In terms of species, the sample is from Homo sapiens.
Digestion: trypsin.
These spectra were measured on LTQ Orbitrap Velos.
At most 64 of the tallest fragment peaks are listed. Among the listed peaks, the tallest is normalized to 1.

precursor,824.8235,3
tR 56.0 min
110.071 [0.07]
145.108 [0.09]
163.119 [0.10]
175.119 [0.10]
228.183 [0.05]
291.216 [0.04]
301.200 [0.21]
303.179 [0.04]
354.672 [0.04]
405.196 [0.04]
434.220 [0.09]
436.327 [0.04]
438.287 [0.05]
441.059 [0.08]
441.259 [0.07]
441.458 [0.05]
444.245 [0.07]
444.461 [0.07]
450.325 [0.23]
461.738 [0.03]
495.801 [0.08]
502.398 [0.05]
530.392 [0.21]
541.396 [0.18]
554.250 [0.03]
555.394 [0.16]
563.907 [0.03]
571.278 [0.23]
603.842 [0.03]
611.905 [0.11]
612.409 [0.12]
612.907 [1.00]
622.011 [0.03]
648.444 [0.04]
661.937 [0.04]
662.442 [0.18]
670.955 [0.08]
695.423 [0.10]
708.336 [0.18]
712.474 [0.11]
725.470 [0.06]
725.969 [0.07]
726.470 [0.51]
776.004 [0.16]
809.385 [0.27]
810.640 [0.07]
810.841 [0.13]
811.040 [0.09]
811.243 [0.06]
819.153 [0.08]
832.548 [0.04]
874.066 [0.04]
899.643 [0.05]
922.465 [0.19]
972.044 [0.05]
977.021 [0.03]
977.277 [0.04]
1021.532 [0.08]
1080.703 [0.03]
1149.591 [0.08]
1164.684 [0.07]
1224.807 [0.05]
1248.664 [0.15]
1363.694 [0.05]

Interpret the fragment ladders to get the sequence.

The precursor at m/z 824.8235 with charge 3+ has a neutral mass of 2471.449 Da.

y fragments, read from the C-terminus, starting with one water and one proton (19.018):
y1 175.119: +156.101 = R
y2 303.179: +128.060 = Q
y3 434.220: +131.041 = M
y4 571.278: +137.058 = H
y5 708.336: +137.058 = H
y6 809.385: +101.049 = T
y7 922.465: +113.080 = L/I
y8 1021.532: +99.067 = V
y9 1149.591: +128.059 = Q
y10 1248.664: +99.073 = V
y11 1363.694: +115.030 = D
Remaining mass between the last y ion and MH+: 1108.76 = an open gap

For the b series, read from the N-terminus and start from a proton (1.007):
b2 530.392: +529.385 = a gap that could be K(+144.10) + L/I, after taking off the terminal +144.10
b4 899.643: +369.251 = a gap that could be K(+144.10) + P
b(n) 1224.807: +325.164 = an open gap

b 899.643 plus y 1363.694 differs from the neutral mass plus two protons by 210.13 = a gap that could be L/I + P

Sequence with mass gaps: [529.385 Da][369.251 Da][210.13 Da]DVQVLTHHMQR. I and L are not distinguished.

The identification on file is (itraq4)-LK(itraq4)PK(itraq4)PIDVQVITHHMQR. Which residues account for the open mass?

529.385 = (itraq4)-LK(itraq4) (calculated 529.383)
369.251 = PK(itraq4) (calculated 369.250)
210.13 = PI (calculated 210.137)
The whole peptide comes to 2471.452 Da, against 2471.449 measured.

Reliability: 0.99
Matched peaks: 175.119: y1 | 303.179: y2 | 434.220: y3 | 571.278: y4 | 708.336: y5 | 354.672: y5^2 | 809.385: y6 | 405.196: y6^2 | 922.465: y7 | 461.738: y7^2 | 1021.532: y8 | 1149.591: y9 | 1248.664: y10 | 1363.694: y11 | 972.044: y15^2 | 530.392: b2 | 899.643: b4 | 450.325: b4^2 | 555.394: b6^2 | 1224.807: b7 | 612.907: b7^2 | 662.442: b8^2 | 726.470: b9^2 | 776.004: b10^2 | 832.548: b11^2 | 554.250: y4-NH3 | 874.066: b12-H2O^2 | 502.398: a2 | 819.153: prec-NH3^3 | 695.423: int PK(itraq4)PID | 110.071: immonium H | 145.108: whole tag